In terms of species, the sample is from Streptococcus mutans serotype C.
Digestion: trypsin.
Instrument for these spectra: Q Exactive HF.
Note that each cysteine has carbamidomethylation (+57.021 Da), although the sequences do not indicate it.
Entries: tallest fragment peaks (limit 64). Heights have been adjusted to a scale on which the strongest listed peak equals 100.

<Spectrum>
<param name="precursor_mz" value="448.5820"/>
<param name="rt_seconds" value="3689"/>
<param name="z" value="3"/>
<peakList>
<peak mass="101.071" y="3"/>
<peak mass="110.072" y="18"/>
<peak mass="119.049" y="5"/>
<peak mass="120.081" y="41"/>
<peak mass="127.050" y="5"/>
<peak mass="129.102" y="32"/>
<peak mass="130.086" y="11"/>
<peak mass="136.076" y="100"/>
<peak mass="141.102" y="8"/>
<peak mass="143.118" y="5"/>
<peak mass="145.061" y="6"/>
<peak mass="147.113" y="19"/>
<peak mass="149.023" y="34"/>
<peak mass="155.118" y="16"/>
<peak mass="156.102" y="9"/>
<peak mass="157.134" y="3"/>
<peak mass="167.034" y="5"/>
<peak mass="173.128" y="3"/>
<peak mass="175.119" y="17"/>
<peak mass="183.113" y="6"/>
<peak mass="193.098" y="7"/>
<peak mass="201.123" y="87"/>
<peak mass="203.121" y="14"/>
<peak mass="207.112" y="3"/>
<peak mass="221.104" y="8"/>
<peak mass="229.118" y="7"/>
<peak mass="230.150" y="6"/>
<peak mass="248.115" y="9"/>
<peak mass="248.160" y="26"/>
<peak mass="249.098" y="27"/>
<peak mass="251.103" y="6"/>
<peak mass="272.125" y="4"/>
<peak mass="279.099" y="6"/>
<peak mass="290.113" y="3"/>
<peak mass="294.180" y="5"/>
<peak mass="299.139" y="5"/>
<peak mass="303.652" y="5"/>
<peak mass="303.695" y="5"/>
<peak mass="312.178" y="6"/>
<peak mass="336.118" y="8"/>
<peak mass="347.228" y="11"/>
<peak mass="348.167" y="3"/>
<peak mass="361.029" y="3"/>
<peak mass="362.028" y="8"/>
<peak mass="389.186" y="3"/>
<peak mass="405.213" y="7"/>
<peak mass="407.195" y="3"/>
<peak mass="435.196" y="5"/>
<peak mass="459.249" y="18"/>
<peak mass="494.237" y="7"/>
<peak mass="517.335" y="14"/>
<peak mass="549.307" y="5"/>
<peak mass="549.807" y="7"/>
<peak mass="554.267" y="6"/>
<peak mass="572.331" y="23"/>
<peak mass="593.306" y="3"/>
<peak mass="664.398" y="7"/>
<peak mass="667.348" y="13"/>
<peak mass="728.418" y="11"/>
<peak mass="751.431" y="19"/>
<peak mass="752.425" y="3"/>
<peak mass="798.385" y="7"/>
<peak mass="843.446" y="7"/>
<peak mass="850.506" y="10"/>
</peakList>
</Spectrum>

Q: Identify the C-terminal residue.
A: The residue is lysine (K).

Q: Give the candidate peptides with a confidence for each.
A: DIQHVSFGLVTK
How sure: 99%

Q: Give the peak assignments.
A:
a2 201.123
F immonium 120.081
y1-H2O 129.102
y2 248.160
y7 751.431
y1 147.113
H immonium 110.072
y5 517.335
y3 347.228
y1-NH3 130.086
y8 850.506
y6 664.398
internal SFGL 405.213
b4 494.237
y10-NH3 2+ 549.807
b2 229.118
y2-H2O 230.150
y10-H2O 2+ 549.307
b5 593.306
Q immonium 101.071
Likely also present: DGYYDGVIFHR (3+, m/z 447.88): y1 175.119, y2 312.178, b3 336.118, y3 459.249, y4 572.331, y6 728.418, y7 843.446